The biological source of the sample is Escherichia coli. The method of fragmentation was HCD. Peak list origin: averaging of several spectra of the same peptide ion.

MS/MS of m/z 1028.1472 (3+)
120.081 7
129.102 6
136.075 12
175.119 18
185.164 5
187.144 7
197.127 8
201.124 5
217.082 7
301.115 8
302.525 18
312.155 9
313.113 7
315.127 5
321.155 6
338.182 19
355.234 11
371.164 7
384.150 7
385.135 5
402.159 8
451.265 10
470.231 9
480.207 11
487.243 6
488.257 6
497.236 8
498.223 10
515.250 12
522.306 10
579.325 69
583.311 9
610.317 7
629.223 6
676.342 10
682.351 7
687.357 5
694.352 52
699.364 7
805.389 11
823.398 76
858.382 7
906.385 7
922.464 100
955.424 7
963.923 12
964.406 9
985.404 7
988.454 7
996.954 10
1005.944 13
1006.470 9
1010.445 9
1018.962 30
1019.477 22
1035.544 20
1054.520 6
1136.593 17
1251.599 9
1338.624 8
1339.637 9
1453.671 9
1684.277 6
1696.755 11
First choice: ANDTLLAGGTMNNLGGEDSDTIVEN(deam)GAIYR (prob. 99%)
Modified residues: deamidation on N25
Calculated mass: 3081.4197 Da
Explained intensity: 69%
Annotated peaks: 175.12 -> y1, 338.18 -> y2, 451.27 -> y3, 522.31 -> y4, 579.33 -> y5, 694.35 -> y6, 823.40 -> y7, 922.46 -> y8, 1035.54 -> y9, 1136.59 -> y10, 1251.60 -> y11, 1338.62 -> y12, 1453.67 -> y13, 1696.76 -> y16, 1019.48 -> y19 2+, 301.12 -> b3, 402.16 -> b4, 515.25 -> b5, 699.36 -> b7, 321.16 -> y2-NH3, 805.39 -> y7-H2O, 1010.45 -> y19-H2O 2+, 384.15 -> b4-H2O, 385.14 -> b4-NH3, 497.24 -> b5-H2O, 498.22 -> b5-NH3, 610.32 -> b6-H2O, 682.35 -> b7-NH3, 487.24 -> a5, 217.08 -> int(DT), 355.23 -> int(LLAG), 136.08 -> immonium Y, 1339.64 -> y12 isotope